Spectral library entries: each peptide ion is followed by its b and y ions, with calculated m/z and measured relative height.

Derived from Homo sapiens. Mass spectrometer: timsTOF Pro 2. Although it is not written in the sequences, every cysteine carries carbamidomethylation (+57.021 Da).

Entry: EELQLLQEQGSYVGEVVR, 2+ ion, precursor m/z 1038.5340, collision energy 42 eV
m/z 259.092, intensità 246 [b_2]
m/z 274.187, intensità 484 [y_2]
m/z 372.177, intensità 469 [b_3]
m/z 373.256, intensità 571 [y_3]
m/z 500.235, intensità 197 [b_4]
m/z 502.298, intensità 416 [y_4]
m/z 559.320, intensità 984 [y_5]
m/z 613.319, intensità 999 [b_5]
m/z 658.388, intensità 340 [y_6]
m/z 726.403, intensità 779 [b_6]
m/z 821.452, intensità 49 [y_7]
m/z 854.462, intensità 519 [b_7]
m/z 908.484, intensità 193 [y_8]
m/z 965.505, intensità 939 [y_9]
m/z 983.504, intensità 344 [b_8]
m/z 1093.564, intensità 276 [y_10]
m/z 1111.563, intensità 38 [b_9]
m/z 1168.584, intensità 208 [b_10]
m/z 1222.606, intensità 45 [y_11]
m/z 1255.616, intensità 208 [b_11]
m/z 1350.665, intensità 307 [y_12]
m/z 1418.680, intensità 87 [b_12]
m/z 1463.749, intensità 216 [y_13]
m/z 1517.748, intensità 140 [b_13]
m/z 1574.770, intensità 166 [b_14]
m/z 1576.833, intensità 216 [y_14]

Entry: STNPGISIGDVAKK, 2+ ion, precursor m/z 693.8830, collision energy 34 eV
m/z 275.208, intensità 509 [y_2]
m/z 346.245, intensità 397 [y_3]
m/z 445.313, intensità 571 [y_4]
m/z 457.204, intensità 254 [b_5]
m/z 560.340, intensità 273 [y_5]
m/z 570.288, intensità 732 [b_6]
m/z 617.362, intensità 509 [y_6]
m/z 657.320, intensità 261 [b_7]
m/z 730.446, intensità 639 [y_7]
m/z 770.404, intensità 465 [b_8]
m/z 817.478, intensità 999 [y_8]
m/z 930.562, intensità 403 [y_9]
m/z 942.453, intensità 391 [b_10]
m/z 987.583, intensità 267 [y_10]
m/z 1084.636, intensità 440 [y_11]
m/z 1112.558, intensità 360 [b_12]
m/z 1198.679, intensità 391 [y_12]
m/z 1240.653, intensità 422 [b_13]

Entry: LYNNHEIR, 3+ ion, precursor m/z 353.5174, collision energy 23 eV
m/z 277.656, intensità 468 [y_4^2+]
m/z 288.203, intensità 347 [y_2]
m/z 334.677, intensità 368 [y_5^2+]
m/z 391.699, intensità 936 [y_6^2+]
m/z 417.246, intensità 364 [y_3]
m/z 473.230, intensità 999 [y_7^2+]
m/z 554.305, intensità 778 [y_4]
m/z 668.347, intensità 773 [y_5]
m/z 782.390, intensità 351 [y_6]

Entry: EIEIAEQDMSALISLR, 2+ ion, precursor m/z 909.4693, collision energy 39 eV
m/z 243.134, intensità 387 [b_2]
m/z 288.203, intensità 459 [y_2]
m/z 372.177, intensità 830 [b_3]
m/z 375.235, intensità 878 [y_3]
m/z 485.261, intensità 580 [b_4]
m/z 488.319, intensità 354 [y_4]
m/z 556.298, intensità 411 [b_5]
m/z 601.403, intensità 467 [y_5]
m/z 672.440, intensità 628 [y_6]
m/z 685.340, intensità 508 [b_6]
m/z 759.472, intensità 701 [y_7]
m/z 813.399, intensità 411 [b_7]
m/z 890.513, intensità 370 [y_8]
m/z 928.426, intensità 81 [b_8]
m/z 1005.540, intensità 564 [y_9]
m/z 1059.466, intensità 362 [b_9]
m/z 1133.598, intensità 459 [y_10]
m/z 1146.498, intensità 105 [b_10]
m/z 1262.641, intensità 999 [y_11]
m/z 1330.620, intensità 314 [b_12]
m/z 1333.678, intensità 435 [y_12]
m/z 1443.704, intensità 81 [b_13]
m/z 1446.762, intensità 185 [y_13]

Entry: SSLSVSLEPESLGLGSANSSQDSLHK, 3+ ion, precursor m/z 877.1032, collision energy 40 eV
m/z 375.187, intensità 403 [b_4]
m/z 474.256, intensità 315 [b_5]
m/z 561.288, intensità 482 [b_6]
m/z 615.789, intensità 701 [y_12^2+]
m/z 672.331, intensità 798 [y_13^2+]
m/z 800.900, intensità 605 [y_16^2+]
m/z 814.405, intensità 683 [y_7]
m/z 913.948, intensità 999 [y_18^2+]
m/z 978.469, intensità 368 [y_19^2+]
m/z 1015.480, intensità 368 [y_9]
m/z 1078.527, intensità 657 [y_21^2+]
m/z 1128.061, intensità 526 [y_22^2+]
m/z 1171.577, intensità 508 [y_23^2+]
m/z 1230.571, intensità 298 [y_12]
m/z 1400.676, intensità 421 [y_14]

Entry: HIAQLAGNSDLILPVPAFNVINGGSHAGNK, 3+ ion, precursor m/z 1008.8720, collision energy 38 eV
m/z 450.246, intensità 218 [b_4]
m/z 560.791, intensità 677 [b_11^2+]
m/z 563.330, intensità 395 [b_5]
m/z 584.297, intensità 556 [y_12^2+]
m/z 617.333, intensità 572 [b_12^2+]
m/z 657.831, intensità 644 [y_13^2+]
m/z 670.327, intensità 467 [y_7]
m/z 673.875, intensità 330 [b_13^2+]
m/z 722.401, intensità 483 [b_14^2+]
m/z 727.348, intensità 419 [y_8]
m/z 741.876, intensità 210 [y_15^2+]
m/z 771.936, intensità 258 [b_15^2+]
m/z 805.432, intensità 475 [b_8]
m/z 839.937, intensità 620 [y_17^2+]
m/z 896.479, intensità 620 [y_18^2+]
m/z 954.475, intensità 89 [y_10]
m/z 1007.490, intensità 709 [b_10]
m/z 1009.563, intensità 999 [y_20^2+]
m/z 1120.575, intensità 362 [b_11]
m/z 1167.587, intensità 459 [y_12]
m/z 1178.145, intensità 274 [b_23^2+]
m/z 1233.659, intensità 387 [b_12]
m/z 1346.743, intensità 81 [b_13]
m/z 1439.752, intensità 459 [b_29^2+]
m/z 1482.745, intensità 89 [y_15]

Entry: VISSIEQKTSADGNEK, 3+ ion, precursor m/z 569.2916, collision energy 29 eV
m/z 213.160, intensità 87 [b_2]
m/z 300.192, intensità 49 [b_3]
m/z 317.146, intensità 51 [y_6^2+]
m/z 387.224, intensità 60 [b_4]
m/z 390.198, intensità 83 [y_3]
m/z 447.220, intensità 125 [y_4]
m/z 539.262, intensità 80 [y_10^2+]
m/z 562.247, intensità 80 [y_5]
m/z 603.784, intensità 130 [y_11^2+]
m/z 633.284, intensità 57 [y_6]
m/z 660.326, intensità 109 [y_12^2+]
m/z 703.842, intensità 9 [y_13^2+]
m/z 720.316, intensità 121 [y_7]
m/z 747.358, intensità 999 [y_14^2+]
m/z 757.409, intensità 34 [b_7]
m/z 803.900, intensità 64 [y_15^2+]
m/z 821.364, intensità 50 [y_8]
m/z 949.458, intensità 77 [y_9]
m/z 1077.517, intensità 30 [y_10]
m/z 1206.560, intensità 25 [y_11]

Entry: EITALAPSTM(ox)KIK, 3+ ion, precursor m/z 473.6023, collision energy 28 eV
m/z 243.134, intensità 500 [b_2]
m/z 318.691, intensità 489 [y_5^2+]
m/z 362.207, intensità 375 [y_6^2+]
m/z 388.292, intensità 472 [y_3]
m/z 410.733, intensità 999 [y_7^2+]
m/z 415.219, intensità 310 [b_4]
m/z 446.252, intensità 733 [y_8^2+]
m/z 502.794, intensità 434 [y_9^2+]
m/z 528.303, intensità 152 [b_5]
m/z 535.327, intensità 217 [y_4]
m/z 538.313, intensità 494 [y_10^2+]
m/z 588.836, intensità 483 [y_11^2+]
m/z 636.375, intensità 261 [y_5]
m/z 723.407, intensità 576 [y_6]
m/z 820.460, intensità 445 [y_7]
m/z 891.497, intensità 386 [y_8]
m/z 1004.581, intensità 293 [y_9]
m/z 1075.618, intensità 119 [y_10]

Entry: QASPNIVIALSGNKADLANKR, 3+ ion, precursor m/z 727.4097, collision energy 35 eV
m/z 200.103, intensità 219 [b_2]
m/z 287.135, intensità 64 [b_3]
m/z 458.272, intensità 274 [y_8^2+]
m/z 488.294, intensità 287 [y_4]
m/z 543.804, intensità 210 [y_10^2+]
m/z 587.320, intensità 246 [y_11^2+]
m/z 601.378, intensità 370 [y_5]
m/z 611.315, intensità 110 [b_6]
m/z 643.862, intensità 278 [y_12^2+]
m/z 679.381, intensità 306 [y_13^2+]
m/z 710.383, intensità 224 [b_7]
m/z 716.405, intensità 679 [y_6]
m/z 735.923, intensità 287 [y_14^2+]
m/z 785.457, intensità 999 [y_15^2+]
m/z 787.442, intensità 310 [y_7]
m/z 790.426, intensità 274 [b_16^2+]
m/z 841.999, intensità 255 [y_16^2+]
m/z 894.504, intensità 192 [b_9]
m/z 899.021, intensità 205 [y_17^2+]
m/z 915.537, intensità 333 [y_8]
m/z 939.508, intensità 306 [b_19^2+]
m/z 947.547, intensità 570 [y_18^2+]
m/z 991.063, intensità 365 [y_19^2+]
m/z 1026.582, intensità 237 [y_20^2+]
m/z 1086.601, intensità 123 [y_10]
m/z 1173.633, intensità 182 [y_11]
m/z 1286.718, intensità 205 [y_12]
m/z 1357.755, intensità 192 [y_13]

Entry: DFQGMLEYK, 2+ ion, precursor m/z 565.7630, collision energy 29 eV
m/z 263.103, intensità 74 [b_2]
m/z 310.176, intensità 146 [y_2]
m/z 391.161, intensità 60 [b_3]
m/z 439.219, intensità 152 [y_3]
m/z 448.183, intensità 155 [b_4]
m/z 552.303, intensità 219 [y_4]
m/z 579.223, intensità 30 [b_5]
m/z 683.343, intensità 99 [y_5]
m/z 692.307, intensità 85 [b_6]
m/z 740.365, intensità 999 [y_6]
m/z 821.350, intensità 31 [b_7]
m/z 868.423, intensità 353 [y_7]